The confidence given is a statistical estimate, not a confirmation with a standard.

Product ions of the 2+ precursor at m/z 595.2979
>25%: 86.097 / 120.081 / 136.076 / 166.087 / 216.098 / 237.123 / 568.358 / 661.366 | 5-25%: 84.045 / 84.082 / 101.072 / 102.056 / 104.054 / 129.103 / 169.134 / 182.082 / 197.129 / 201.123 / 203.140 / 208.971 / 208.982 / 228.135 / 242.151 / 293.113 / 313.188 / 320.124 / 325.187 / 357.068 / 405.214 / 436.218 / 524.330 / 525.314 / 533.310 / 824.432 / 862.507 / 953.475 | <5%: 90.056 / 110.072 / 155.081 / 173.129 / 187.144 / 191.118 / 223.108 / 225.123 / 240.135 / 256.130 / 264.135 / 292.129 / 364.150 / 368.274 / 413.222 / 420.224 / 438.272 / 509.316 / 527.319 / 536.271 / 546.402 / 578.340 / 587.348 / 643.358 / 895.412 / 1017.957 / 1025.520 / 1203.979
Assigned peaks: y1 166.087; y2 237.123; b3 420.224; b4 533.310; b5 661.366; b6 824.432; b7 953.475; b2-NH3 240.135; b5-H2O 643.358; internal-IQ 242.151; internal-QY-CO 264.135; internal-QY 292.129; internal-YE 293.113; internal-YEA 364.150; internal-QYI 405.214; E-H2O immonium 84.045; K-NH3 immonium 84.082; L/I immonium 86.097; Q immonium 101.072; E immonium 102.056; F immonium 120.081; Y immonium 136.076
Candidates:
* KQYIQYEAF (confident, 99%)
PTMs: none
Chemical formula: C57H80N12O16
Share of listed intensity explained: 58%
Bonds covered: 6 of 8
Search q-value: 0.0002
From protein: Solute carrier family 53 member 1 (XPR1, Q9UBH6)
Position in protein: 17-25
Stretches of unproven order: K1-Y3

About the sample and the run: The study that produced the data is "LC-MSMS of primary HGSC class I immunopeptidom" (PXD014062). Species of origin: Homo sapiens. The sample: material: ovarian tumor tissue; clinical group: high-grade serous ovarian carcinoma; extract: MHC class I immunoprecipitated peptides (W6/32). The experiment did not involve protease digestion of the sample. Run on Q Exactive HF.